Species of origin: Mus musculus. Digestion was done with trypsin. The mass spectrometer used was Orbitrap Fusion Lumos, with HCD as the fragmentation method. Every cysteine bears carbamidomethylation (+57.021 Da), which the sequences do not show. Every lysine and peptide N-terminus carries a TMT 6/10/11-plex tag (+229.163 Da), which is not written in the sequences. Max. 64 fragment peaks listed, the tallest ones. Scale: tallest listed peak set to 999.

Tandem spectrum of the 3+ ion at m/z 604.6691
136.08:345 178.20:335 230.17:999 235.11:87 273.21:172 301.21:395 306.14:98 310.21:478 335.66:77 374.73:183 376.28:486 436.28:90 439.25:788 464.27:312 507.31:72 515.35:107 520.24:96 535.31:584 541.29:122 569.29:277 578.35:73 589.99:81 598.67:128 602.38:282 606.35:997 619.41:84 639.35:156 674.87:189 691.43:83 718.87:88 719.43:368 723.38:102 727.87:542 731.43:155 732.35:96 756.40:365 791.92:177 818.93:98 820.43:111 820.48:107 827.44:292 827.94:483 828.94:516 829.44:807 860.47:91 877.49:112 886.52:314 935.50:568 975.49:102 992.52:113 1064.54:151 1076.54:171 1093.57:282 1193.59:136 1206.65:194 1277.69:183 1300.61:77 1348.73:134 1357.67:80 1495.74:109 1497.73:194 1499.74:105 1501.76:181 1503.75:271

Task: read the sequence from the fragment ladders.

Precursor neutral mass is 1810.985 Da (m/z 604.6691, charge state 3+).

y ions, from the C-terminus, starting at water plus a proton (19.018):
y1 376.28: +357.26 = K(+229.16)
y3 619.41: +243.13 = a gap consistent with R + S
y5 877.49: +258.08 = maybe E + E
y6 992.52: +115.03 = D
y7 1093.57: +101.05 = T
y8 1206.65: +113.08 = L/I
y9 1277.69: +71.04 = A
y10 1348.73: +71.04 = A
Between the last y ion and the whole peptide (MH+): 463.26 = a gap consistent with A + Y, or F + S, or H + P, after taking off the terminal +229.16

Beginning at a proton (1.007), read the b ions from the N-terminus:
b1 301.21: +300.20 = A with the terminal +229.16
b2 464.27: +163.06 = Y
b3 535.31: +71.04 = A
b4 606.35: +71.04 = A
b5 719.43: +113.08 = L/I
b6 820.48: +101.05 = T
b7 935.50: +115.02 = D
b8 1064.54: +129.04 = E
b9 1193.59: +129.05 = E
Gap between the last b ion and the whole peptide (MH+, less water): 600.39 = a gap, left open

Putting the steps together: AYAALTDEE<gap 243.13>K. This is not a full sequence. I and L are not distinguished.

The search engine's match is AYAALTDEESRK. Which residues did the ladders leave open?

243.13 = SR (calculated 243.133)
The whole peptide comes to 1810.983 Da, against 1810.985 measured.

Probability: 0.99
Peak annotations: 136.08 is imm Y, 230.17 is tag ion, 235.11 is internal-YA, 273.21 is a1, 301.21 is b1, 306.14 is internal-YAA, 310.21 is y3 2+, 374.73 is y4 2+, 376.28 is y1, 436.28 is a2, 439.25 is y5 2+, 464.27 is b2, 507.31 is a3, 515.35 is y2-NH3, 535.31 is b3, 578.35 is a4, 598.67 is precursor-H2O 3+, 602.38 is y3-NH3, 606.35 is b4, 619.41 is y3, 639.35 is y9 2+, 674.87 is y10 2+, 691.43 is a5, 718.87 is b11 2+, 719.43 is b5, 731.43 is y4-NH3, 756.40 is y11 2+, 820.48 is b6, 860.47 is y5-NH3, 877.49 is y5, 935.50 is b7, 975.49 is y6-NH3, 992.52 is y6, 1064.54 is b8, 1076.54 is y7-NH3, 1093.57 is y7, 1193.59 is b9, 1206.65 is y8, 1277.69 is y9, 1348.73 is y10